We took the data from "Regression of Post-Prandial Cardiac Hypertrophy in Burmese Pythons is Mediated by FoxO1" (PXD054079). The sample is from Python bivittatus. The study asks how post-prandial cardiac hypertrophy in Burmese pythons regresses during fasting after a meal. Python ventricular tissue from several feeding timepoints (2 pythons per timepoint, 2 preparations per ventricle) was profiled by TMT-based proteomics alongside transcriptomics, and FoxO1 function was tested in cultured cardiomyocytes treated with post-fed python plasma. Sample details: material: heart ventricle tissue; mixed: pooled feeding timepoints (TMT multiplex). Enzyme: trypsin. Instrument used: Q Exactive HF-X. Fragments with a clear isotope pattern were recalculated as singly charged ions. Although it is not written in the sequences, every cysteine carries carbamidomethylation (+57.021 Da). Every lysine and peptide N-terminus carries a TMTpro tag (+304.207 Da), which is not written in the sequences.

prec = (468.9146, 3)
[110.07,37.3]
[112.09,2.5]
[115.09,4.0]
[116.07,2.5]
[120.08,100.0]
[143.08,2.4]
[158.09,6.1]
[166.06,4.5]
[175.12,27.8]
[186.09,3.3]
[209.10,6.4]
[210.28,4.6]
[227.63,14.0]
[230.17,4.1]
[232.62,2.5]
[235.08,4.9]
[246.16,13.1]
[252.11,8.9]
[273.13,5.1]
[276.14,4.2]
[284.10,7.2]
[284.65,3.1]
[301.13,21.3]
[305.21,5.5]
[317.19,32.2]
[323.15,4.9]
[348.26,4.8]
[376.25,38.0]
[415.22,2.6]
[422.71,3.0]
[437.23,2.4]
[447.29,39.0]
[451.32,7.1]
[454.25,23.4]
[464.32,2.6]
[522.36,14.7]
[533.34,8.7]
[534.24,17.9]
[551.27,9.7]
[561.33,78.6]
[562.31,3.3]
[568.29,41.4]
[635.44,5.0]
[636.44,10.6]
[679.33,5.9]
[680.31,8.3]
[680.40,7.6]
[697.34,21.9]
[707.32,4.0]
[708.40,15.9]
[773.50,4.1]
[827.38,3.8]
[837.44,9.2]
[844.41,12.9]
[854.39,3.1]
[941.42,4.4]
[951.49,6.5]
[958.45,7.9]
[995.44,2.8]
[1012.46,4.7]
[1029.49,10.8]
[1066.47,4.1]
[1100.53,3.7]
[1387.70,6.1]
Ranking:
1. AANFENHAAR: high, 99%
Mods: only the fixed ones; Theoretical neutral mass: 1403.7231 Da; Precursor error: -0.8 ppm; Matched intensity: 81%; Bond coverage: 9 of 9; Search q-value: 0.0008; Protein: Vinculin (VCL, A0A9F2N7E9); Neutral mass: 1403.722 Da; Residues whose order the peaks leave open: none
Assignments: 110.07 -> Imm-H, 112.09 -> Imm-R-NH3, 115.09 -> internal AA-CO, 120.08 -> Imm-F, 143.08 -> internal AA, 158.09 -> y1-NH3, 175.12 -> y1, 186.09 -> internal AN, 209.10 -> internal HA, 227.63 -> y4²⁺, 246.16 -> y2, 252.11 -> internal NH, 276.14 -> y5-NH3²⁺, 284.65 -> y5²⁺, 305.21 -> cleaved tag, 317.19 -> y3, 323.15 -> internal NHA, 348.26 -> a1, 376.25 -> b1, 422.71 -> y7²⁺, 437.23 -> y4-NH3, 447.29 -> b2, 454.25 -> y4, 533.34 -> a3, 551.27 -> y5-NH3, 561.33 -> b3, 568.29 -> y5, 679.33 -> y6-H2O, 680.31 -> y6-NH3, 680.40 -> a4, 697.34 -> y6, 708.40 -> b4, 827.38 -> y7-NH3, 837.44 -> b5, 844.41 -> y7, 941.42 -> y8-NH3, 951.49 -> b6, 958.45 -> y8, 1012.46 -> y9-NH3, 1029.49 -> y9